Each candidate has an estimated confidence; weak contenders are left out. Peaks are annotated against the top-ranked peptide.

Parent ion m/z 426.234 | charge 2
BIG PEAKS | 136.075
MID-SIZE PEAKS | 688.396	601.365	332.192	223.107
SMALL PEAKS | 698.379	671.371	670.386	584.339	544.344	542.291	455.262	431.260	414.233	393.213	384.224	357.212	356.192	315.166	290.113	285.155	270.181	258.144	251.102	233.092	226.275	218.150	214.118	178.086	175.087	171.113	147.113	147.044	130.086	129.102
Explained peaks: 147.113 (y1 +K), 218.150 (y2 +A), 332.192 (y3 +N), 431.260 (y4 +V), 544.344 (y5 +L), 601.365 (y6 +G), 688.396 (y7 +S), 251.102 (b2 +YS), 129.102 (y1-H2O), 130.086 (y1-NH3), 315.166 (y3-NH3), 414.233 (y4-NH3), 584.339 (y6-NH3), 670.386 (y7-H2O), 671.371 (y7-NH3), 233.092 (b2-H2O), 290.113 (b3-H2O), 223.107 (a2), 171.113 (int GL), 214.118 (int VN), 258.144 (int SGL), 270.181 (int GLV), 285.155 (int VNA), 357.212 (int SGLV), 384.224 (int GLVN), 136.075 (immonium Y)
Candidate: YSGLVNAK, probability 0.99
Modified residues: none
Chemical formula: C38H62N10O12
Monoisotopic mass: 850.4549 Da
Explained intensity: 91%
Bond coverage: 7 of 7
From protein: Ribosomal eL28/Mak16 domain-containing protein (CHLRE_11g467578v5, A0A2K3D7C4)
Position in protein: 41-48
Residues the ladder does not order: none

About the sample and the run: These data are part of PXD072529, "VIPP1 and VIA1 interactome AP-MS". The study's record names Synechocystis sp. PCC 6803 and Chlamydomonas reinhardtii. The study identifies interaction partners of the chloroplast protein VIA1 and the thylakoid remodelling factor VIPP1, using FLAG and anti-VIPP1 co-immunoprecipitation with mass spectrometry in Chlamydomonas reinhardtii under standard and high light, in wild type and via1 backgrounds, with bead-only or untagged controls. A FLAG IP of a tagged VIA1 ortholog in Synechocystis sp. PCC 6803 tests conservation. Sample details: extract: co-immunoprecipitation eluate, in-gel trypsin digest. For digestion, trypsin was used. Peptide fragmentation: HCD.